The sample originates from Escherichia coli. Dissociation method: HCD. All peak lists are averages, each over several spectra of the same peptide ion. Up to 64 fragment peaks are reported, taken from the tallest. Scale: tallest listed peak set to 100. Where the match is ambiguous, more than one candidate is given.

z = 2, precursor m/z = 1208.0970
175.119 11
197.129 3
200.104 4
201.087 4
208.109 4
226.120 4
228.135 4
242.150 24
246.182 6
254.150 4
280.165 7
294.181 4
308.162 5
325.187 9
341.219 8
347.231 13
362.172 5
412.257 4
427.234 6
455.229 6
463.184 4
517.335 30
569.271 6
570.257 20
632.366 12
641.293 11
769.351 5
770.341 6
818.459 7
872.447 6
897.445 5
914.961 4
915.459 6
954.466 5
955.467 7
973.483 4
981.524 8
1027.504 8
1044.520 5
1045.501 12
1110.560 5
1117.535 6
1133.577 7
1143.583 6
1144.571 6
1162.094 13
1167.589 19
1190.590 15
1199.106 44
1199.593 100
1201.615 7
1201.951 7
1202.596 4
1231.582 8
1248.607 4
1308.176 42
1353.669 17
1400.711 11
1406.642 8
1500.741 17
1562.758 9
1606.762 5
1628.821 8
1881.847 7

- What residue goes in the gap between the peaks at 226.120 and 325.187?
  gap=99.067; residue=valine (V); residue mass=99.068

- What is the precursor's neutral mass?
  Taking the proton mass 1.00728 off the m/z and then multiplying by 2 gives 2414.179 Da.

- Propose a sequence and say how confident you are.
  QPVFDAEKFWGEYSVDGLTVK
Confidence in the match: 99%
Alternative assignments: none

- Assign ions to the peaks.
  246.18 [y2]; 347.23 [y3]; 517.34 [y5]; 632.37 [y6]; 818.46 [y8]; 981.52 [y9]; 1110.56 [y10]; 1167.59 [y11]; 1353.67 [y12]; 1500.74 [y13]; 1628.82 [y14]; 914.96 [y16++]; 226.12 [b2]; 325.19 [b3]; 915.46 [b8]; 1248.61 [b10]; 208.11 [b2-H2O]; 308.16 [b3-NH3]; 455.23 [b4-NH3]; 569.27 [b5-H2O]; 570.26 [b5-NH3]; 641.29 [b6-NH3]; 769.35 [b7-H2O]; 770.34 [b7-NH3]; 897.45 [b8-H2O]; 1044.52 [b9-H2O]; 1045.50 [b9-NH3]; 1231.58 [b10-NH3]; 1881.85 [b16-NH3]; 1199.11 [precursor-H2O++]; 1199.59 [precursor-NH3++]; 197.13 [int(PV)]; 201.09 [int(AE)]; 362.17 [int(VFD)]; 463.18 [int(FDAE)]